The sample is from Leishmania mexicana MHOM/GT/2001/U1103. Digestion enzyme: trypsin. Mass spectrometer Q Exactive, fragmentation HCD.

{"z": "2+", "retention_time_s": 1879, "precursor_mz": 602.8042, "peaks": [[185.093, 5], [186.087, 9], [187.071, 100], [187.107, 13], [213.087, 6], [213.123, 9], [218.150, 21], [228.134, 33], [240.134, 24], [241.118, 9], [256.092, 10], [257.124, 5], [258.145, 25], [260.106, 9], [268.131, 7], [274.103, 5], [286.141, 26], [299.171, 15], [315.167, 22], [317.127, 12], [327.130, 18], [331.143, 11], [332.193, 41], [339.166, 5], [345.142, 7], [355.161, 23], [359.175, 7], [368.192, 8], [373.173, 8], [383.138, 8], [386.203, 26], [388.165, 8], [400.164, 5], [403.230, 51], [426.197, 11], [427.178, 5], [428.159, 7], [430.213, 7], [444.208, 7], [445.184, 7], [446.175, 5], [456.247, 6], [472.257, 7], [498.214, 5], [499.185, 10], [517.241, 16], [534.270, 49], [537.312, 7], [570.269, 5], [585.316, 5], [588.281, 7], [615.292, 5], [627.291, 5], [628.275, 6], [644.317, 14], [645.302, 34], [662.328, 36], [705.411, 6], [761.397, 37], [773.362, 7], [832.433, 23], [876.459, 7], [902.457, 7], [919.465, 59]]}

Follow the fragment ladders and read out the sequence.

The neutral mass is 1203.594 Da for the 2+ precursor at m/z 602.8042.

The y-ion series, read from the C-terminus, with a start of 19.018 (water plus a proton):
y2 218.150: +199.132 = a mass that would fit A + K
y3 332.193: +114.043 = N
y4 403.230: +71.037 = A
y5 534.270: +131.040 = M
y6 662.328: +128.058 = Q
y7 761.397: +99.069 = V
y8 832.433: +71.036 = A
y9 919.465: +87.032 = S
Intact peptide (MH+) less the final y ion: 285.14 = a mass that would fit E + R, or V + W

b series, read from the N-terminus, starting from a proton (1.007):
b ion 187.071: +186.064 = a mass that would fit W, or A + D, or E + G
b ion 286.141: +99.070 = V
b ion 373.173: +87.032 = S
b ion 444.208: +71.035 = A

Partial sequence: [gap 186.064]VSAVQMAN[gap 199.132].

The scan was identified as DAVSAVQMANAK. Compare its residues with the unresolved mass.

DA weighs 186.064, for the gap of 186.064.
AK weighs 199.132, for the gap of 199.132.
Whole peptide: calculated 1203.592 Da, measured 1203.594.

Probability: 0.99
Matched peaks: 187.071 [b2] | 919.465 [y9] | 403.230 [y4] | 534.270 [y5] | 332.193 [y3] | 761.397 [y7] | 662.328 [y6] | 645.302 [y6-NH3] | 228.134 [internal VQ] | 386.203 [y4-NH3] | 286.141 [b3] | 258.145 [a3] | 355.161 [b4-H2O] | 832.433 [y8] | 315.167 [y3-NH3] | 218.150 [y2] | 517.241 [y5-NH3] | 299.171 [internal AVQ] | 187.107 [internal VS] | 317.127 [internal MAN] | 426.197 [b5-H2O] | 331.143 [internal QMA] | 260.106 [internal QM] | 186.087 [internal AN] | 373.173 [b4] | 388.165 [internal MANA] | 444.208 [b5] | 445.184 [internal QMAN] | 268.131 [b3-H2O] | 430.213 [internal AVQM] | 359.175 [internal VQM] | 257.124 [internal ANA]